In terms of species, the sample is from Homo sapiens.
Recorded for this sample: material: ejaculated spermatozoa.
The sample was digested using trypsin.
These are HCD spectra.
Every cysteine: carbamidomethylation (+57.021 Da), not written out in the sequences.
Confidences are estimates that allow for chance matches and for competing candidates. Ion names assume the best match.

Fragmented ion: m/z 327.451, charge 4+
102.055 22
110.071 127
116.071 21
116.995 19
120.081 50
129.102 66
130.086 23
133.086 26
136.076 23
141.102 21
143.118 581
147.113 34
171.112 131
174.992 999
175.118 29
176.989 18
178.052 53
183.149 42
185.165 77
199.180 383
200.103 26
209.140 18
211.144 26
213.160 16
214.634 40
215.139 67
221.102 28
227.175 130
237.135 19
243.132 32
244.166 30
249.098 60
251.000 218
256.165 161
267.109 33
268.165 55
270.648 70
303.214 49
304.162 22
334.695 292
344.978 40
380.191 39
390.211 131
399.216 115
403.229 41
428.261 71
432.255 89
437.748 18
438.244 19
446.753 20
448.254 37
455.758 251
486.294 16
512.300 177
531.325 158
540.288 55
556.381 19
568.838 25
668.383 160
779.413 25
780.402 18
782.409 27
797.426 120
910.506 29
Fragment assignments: 147.113 is y_1+ +K | 303.214 is y_2+ +R | 432.255 is y_3+ +E | 531.325 is y_4+ +V | 668.383 is y_5+ +H | 334.695 is y_5++ | 797.426 is y_6+ +E | 399.216 is y_6++ | 910.506 is y_7+ +L | 455.758 is y_7++ | 512.300 is y_8++ +L | 568.838 is y_9++ +L | 171.112 is b_2+ +AV | 129.102 is y_1-H2O+ | 130.086 is y_1-NH3+ | 779.413 is y_6-H2O+ | 780.402 is y_6-NH3+ | 390.211 is y_6-H2O++ | 446.753 is y_7-H2O++ | 143.118 is a_2+ | 185.165 is internal VL-CO | 199.180 is internal LL-CO | 209.140 is internal HV-CO | 213.160 is internal VL | 215.139 is internal LE-CO | 227.175 is internal LL | 237.135 is internal HV | 243.132 is internal LE | 249.098 is internal EH-H2O | 267.109 is internal EH | 380.191 is internal LEH | 102.055 is immonium E | 110.071 is immonium H
Candidate peptides:
* AVLLLEHVERK - 0.99
Elemental formula: C59H103N17O16
Share of listed intensity explained: 60%
Source protein: Long-chain-fatty-acid--CoA ligase 6 (ACSL6, Q9UKU0)
Taxon: Homo sapiens